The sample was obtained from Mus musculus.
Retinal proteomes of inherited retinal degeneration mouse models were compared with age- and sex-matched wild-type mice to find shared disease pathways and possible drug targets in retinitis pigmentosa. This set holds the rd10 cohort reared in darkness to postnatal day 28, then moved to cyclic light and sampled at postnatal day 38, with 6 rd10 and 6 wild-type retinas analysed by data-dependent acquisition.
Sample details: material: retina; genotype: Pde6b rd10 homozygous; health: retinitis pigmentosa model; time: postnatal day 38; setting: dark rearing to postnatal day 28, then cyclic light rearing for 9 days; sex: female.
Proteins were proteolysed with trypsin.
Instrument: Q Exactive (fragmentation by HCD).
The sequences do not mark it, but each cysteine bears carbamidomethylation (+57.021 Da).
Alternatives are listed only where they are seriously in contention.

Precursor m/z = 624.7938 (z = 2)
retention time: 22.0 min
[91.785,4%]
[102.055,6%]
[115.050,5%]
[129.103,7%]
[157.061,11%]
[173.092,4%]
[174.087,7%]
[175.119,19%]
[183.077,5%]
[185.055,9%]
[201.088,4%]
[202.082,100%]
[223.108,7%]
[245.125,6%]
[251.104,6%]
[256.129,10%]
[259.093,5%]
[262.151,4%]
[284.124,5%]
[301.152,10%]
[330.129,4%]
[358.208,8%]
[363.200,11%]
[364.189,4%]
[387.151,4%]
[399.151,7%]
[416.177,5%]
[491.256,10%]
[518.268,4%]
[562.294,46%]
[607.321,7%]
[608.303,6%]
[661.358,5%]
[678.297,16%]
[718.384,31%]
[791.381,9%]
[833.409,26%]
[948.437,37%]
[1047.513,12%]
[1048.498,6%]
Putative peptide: SNVN(+0.98)DGVAQSTR
Confidence: 99%
Monoisotopic mass: 1247.5742 Da | Mass error: -0.9 ppm | Matched intensity: 71% | Source protein: Triosephosphate isomerase (Tpi1, P17751) | Protein positions: 195-206 | Protein's organism: Mus musculus | Measured neutral mass: 1247.573 Da
Identified fragments:
y1: 175.119
y3: 363.200
y4: 491.256
y5: 562.294
y6: 661.358
y7: 718.384
y8: 833.409
y9: 948.437
y10: 1047.513
b2: 202.082
b3: 301.152
b4: 416.177
b2-NH3: 185.055
b3-NH3: 284.124
b4-NH3: 399.151
a2: 174.087
internal VN(+0.98)D: 330.129
internal VN(+0.98)DG: 387.151